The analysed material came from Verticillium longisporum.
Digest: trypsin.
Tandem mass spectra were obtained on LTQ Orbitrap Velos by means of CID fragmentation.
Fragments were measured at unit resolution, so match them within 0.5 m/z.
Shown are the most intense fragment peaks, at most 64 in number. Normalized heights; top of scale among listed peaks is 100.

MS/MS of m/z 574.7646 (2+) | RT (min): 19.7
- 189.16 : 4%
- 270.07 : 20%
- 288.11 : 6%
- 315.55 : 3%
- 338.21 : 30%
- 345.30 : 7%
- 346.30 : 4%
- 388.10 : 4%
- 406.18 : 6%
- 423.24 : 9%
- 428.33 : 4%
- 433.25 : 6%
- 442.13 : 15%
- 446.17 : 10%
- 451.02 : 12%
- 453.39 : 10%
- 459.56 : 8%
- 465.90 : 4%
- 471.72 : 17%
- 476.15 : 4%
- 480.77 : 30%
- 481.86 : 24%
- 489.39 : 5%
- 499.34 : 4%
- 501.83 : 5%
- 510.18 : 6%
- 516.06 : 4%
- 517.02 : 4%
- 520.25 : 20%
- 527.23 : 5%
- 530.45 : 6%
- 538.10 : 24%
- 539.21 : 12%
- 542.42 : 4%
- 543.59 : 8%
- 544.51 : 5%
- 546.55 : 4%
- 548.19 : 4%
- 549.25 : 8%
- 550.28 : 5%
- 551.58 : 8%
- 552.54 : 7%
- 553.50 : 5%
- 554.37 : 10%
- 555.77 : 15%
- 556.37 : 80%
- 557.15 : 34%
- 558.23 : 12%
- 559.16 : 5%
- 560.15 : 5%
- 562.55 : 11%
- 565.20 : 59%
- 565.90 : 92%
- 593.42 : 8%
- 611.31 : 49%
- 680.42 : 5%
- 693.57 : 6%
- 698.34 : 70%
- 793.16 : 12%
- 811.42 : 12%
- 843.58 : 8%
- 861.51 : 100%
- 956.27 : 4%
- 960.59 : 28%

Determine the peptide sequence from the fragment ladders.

The neutral mass of the precursor (m/z 574.7646, 2+) is 1147.515 Da.

Here is the y series, read from the C-terminus and starting from water plus a proton (19.018):
y2 338.21: +319.19 = a gap, perhaps R + Y
y3 453.39: +115.18 = D
y4 554.37: +100.98 = T
y5 611.31: +56.94 = G
y6 698.34: +87.03 = S
y7 861.51: +163.17 = Y
y8 960.59: +99.08 = V
From the final y ion to the whole peptide (MH+): 187.93 = a gap, perhaps G + M, or S + T

From the N-terminus, the b series, with one proton (1.007) as its origin:
b2 189.16: +188.15 = a gap, perhaps G + M, or S + T
b3 288.11: +98.95 = V
b4 451.02: +162.91 = Y
b5 538.10: +87.08 = S
b ion 811.42: +273.32 = a gap, perhaps C(+57.02) + L/I, or S + W
Gap between the last b ion and the whole peptide (MH+, less water): 319.09 = a gap, perhaps R + Y

The steps fix (188.15 Da)VYSGTD(319.19 Da), where a mass stands for residues that they leave open.

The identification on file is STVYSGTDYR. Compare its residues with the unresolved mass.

ST accounts for the 188.15 gap (calc. 188.080).
YR accounts for the 319.19 gap (calc. 319.164).
The whole peptide comes to 1147.515 Da, against 1147.515 measured.

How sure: 0.99
Annotation: 189.16 is b2, 270.07 is b3-18, 288.11 is b3, 338.21 is y2, 423.24 is a4, 433.25 is b4-18, 451.02 is b4, 453.39 is y3, 480.77 is y8^2, 520.25 is b5-18, 538.10 is b5, 539.21 is b5 isotope, 554.37 is y4, 565.90 is precursor-18^2, 593.42 is y5-18, 611.31 is y5, 680.42 is y6-18, 698.34 is y6, 811.42 is b8, 861.51 is y7, 960.59 is y8